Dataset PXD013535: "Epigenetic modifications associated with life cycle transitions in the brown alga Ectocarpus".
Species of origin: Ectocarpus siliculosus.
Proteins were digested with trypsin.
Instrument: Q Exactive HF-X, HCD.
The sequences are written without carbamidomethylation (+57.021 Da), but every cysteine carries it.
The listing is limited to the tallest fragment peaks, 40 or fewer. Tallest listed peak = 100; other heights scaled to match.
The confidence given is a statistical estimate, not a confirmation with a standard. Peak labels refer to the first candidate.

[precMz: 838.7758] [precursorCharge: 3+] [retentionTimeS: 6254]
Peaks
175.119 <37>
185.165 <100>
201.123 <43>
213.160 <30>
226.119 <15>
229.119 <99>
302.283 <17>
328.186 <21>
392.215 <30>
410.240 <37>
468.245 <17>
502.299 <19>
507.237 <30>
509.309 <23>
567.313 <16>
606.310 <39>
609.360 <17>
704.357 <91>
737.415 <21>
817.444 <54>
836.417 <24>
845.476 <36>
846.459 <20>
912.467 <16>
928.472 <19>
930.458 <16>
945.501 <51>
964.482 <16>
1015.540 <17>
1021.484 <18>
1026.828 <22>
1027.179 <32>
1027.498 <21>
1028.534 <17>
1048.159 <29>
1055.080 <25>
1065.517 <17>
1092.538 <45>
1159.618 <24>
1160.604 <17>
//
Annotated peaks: 175.119: y1, 502.299: y4, 704.357: y6, 817.444: y7, 945.501: y8, 1092.538: y9, 229.119: b2, 328.186: b3, 609.360: b6, 737.415: b7, 928.472: y8-NH3, 1028.534: y9-CH4SO, 201.123: a2, 410.240: internal PALQ, 509.309: internal PALQV
Peptide matches:
- VEVPALQVGTLDSLM(ox)QLSDDLVR - 0.90
Formula: C108H184N28O38S
Calculated mass: 2513.3047 Da
Share of listed intensity explained: 48%
Backbone bonds with an ion: 10 of 22
Observed mass: 2513.306 Da
Looks chimeric with: VINDNFGIKEALM(ox)TTVHAM(ox)TATQMVVDGTSK/4 at m/z 839.41, with 213.160: b2, 392.215: y4, 507.237: y5, 606.310: y6, 836.417: y8, 964.482: y9